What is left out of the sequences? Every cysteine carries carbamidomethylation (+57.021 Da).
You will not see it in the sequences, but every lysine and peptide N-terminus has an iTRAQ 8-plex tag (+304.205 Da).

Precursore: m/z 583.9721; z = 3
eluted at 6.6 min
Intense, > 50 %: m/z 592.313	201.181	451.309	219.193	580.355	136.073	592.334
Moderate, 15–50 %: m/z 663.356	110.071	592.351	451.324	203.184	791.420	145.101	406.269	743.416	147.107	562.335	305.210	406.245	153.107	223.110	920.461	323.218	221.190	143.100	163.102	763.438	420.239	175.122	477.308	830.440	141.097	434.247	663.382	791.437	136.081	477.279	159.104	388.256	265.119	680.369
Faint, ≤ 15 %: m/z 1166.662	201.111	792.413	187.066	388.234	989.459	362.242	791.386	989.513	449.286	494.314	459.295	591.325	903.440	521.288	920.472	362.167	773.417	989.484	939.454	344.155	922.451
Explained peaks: 451.324 (y1 +K), 580.355 (y2 +E), 743.416 (y3 +Y), 830.440 (y4 +S), 592.334 (b3 +TAD), 663.356 (b4 +A), 791.420 (b5 +Q), 920.461 (b6 +E), 459.295 (b2-H2O), 773.417 (b5-H2O), 903.440 (b6-NH3), 989.484 (b7-H2O), 136.073 (Y immonium), 305.210 (whole tag)
Ranked matches:
  TADAQESYEK, probability 99%
Monoisotopic mass: 1748.9042 Da
Share of listed intensity explained: 28%
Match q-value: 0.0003
From protein: Ras GTPase-activating protein-binding protein (Ahy_B01g056636, A0A445AZ83)
Location: 82-91
Organism: Arachis hypogaea
Precursor neutral mass: 1748.894 Da
Order not fixed by the main ion series: T1-D3

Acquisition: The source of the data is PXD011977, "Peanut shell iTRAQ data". This one is from Arachis hypogaea. Recorded for this sample: run type: fraction series; material: shell; extract: high-pH reversed-phase peptide fraction; itraq channels: mixed treatment conditions. For digestion, trypsin was used. Analysis was carried out on TripleTOF 5600.